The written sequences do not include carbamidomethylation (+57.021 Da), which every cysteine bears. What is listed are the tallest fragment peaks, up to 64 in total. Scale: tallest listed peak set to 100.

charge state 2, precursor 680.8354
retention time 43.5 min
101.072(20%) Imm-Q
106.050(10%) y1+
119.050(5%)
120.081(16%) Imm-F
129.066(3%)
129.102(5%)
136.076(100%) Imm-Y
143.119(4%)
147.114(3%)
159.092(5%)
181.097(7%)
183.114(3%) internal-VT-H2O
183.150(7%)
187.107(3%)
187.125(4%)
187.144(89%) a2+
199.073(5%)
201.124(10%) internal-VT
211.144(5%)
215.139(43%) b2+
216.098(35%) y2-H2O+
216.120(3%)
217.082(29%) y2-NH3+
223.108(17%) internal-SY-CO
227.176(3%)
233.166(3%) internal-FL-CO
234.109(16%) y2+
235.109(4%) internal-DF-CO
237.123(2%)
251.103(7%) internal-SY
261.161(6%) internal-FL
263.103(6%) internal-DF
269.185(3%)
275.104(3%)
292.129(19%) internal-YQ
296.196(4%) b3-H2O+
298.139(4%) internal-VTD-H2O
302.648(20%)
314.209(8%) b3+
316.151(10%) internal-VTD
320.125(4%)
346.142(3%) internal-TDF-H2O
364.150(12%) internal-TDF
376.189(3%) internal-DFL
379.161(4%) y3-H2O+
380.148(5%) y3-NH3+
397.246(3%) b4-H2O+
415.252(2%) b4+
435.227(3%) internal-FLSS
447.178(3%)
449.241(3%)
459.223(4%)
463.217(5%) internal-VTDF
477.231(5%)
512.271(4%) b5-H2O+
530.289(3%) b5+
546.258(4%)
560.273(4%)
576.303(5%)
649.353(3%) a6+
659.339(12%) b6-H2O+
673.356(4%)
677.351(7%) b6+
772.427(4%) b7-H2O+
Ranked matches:
1. TIVTDFLSSYQS: very high
Modifications: none; Chemical formula: C61H93N13O22; Monoisotopic mass: 1359.6558 Da; Share of listed intensity explained: 81%; Bonds covered: 7 of 11; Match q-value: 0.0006; Protein's organism: Echinococcus multilocularis; Residues the ladder does not order: T1-I2, L7-Y10

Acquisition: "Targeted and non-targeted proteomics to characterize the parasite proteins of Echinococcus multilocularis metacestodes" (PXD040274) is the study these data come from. Derived from Echinococcus multilocularis. Sample conditions: material: metacestode vesicle tissue; method: nanoLC C18, Q Exactive, data-dependent label-free. Proteolysis: trypsin. Precursors were fragmented using HCD.